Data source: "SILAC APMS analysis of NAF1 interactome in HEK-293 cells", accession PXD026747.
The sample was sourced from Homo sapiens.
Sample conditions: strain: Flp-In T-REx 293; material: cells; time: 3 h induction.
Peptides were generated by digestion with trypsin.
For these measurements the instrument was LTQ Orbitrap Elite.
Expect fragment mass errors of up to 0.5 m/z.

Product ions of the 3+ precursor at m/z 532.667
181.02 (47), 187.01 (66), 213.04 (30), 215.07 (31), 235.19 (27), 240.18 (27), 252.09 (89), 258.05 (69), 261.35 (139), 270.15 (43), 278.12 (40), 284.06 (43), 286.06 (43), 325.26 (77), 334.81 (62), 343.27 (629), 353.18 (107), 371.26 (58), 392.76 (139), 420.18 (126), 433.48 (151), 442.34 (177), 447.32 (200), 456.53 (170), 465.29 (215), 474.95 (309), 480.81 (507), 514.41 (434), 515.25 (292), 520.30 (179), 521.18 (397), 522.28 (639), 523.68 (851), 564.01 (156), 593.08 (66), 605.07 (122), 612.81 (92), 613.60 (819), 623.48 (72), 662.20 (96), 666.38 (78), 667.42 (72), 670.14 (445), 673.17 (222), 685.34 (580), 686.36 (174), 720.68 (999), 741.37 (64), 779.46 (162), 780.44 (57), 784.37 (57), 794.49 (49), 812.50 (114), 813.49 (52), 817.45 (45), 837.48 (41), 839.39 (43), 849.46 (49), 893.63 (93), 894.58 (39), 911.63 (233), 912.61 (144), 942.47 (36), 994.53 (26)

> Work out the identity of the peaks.
181.02 [y1]; 235.19 [y2-NH3]; 240.18 [b3-H2O]; 252.09 [y2]; 258.05 [b3]; 343.27 [y6 2+ or a4]; 353.18 [b4-H2O]; 371.26 [b4]; 392.76 [y7 2+]; 442.34 [a5]; 456.53 [b9 2+]; 465.29 [y4]; 480.81 [y13 3+]; 522.28 [y5]; 564.01 [y10 2+]; 613.60 [y11 2+]; 623.48 [b12 2+]; 670.14 [y12 2+]; 673.17 [b13 2+]; 685.34 [y6]; 686.36 [y6 isotope]; 720.68 [y13 2+]; 784.37 [y7]; 794.49 [b8-H2O]; 812.50 [b8]; 813.49 [b8 isotope]; 893.63 [b9-H2O]; 911.63 [b9]; 912.61 [b9 isotope]; 994.53 [y9]

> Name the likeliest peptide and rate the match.
1) GVTIVK[Label:2H(4)]PIVYGNVAR[Label:13C(6)], 0.99

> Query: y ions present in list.
y1, y2, y4, y5, y6, y7, y9, y10, y11, y12 and y13.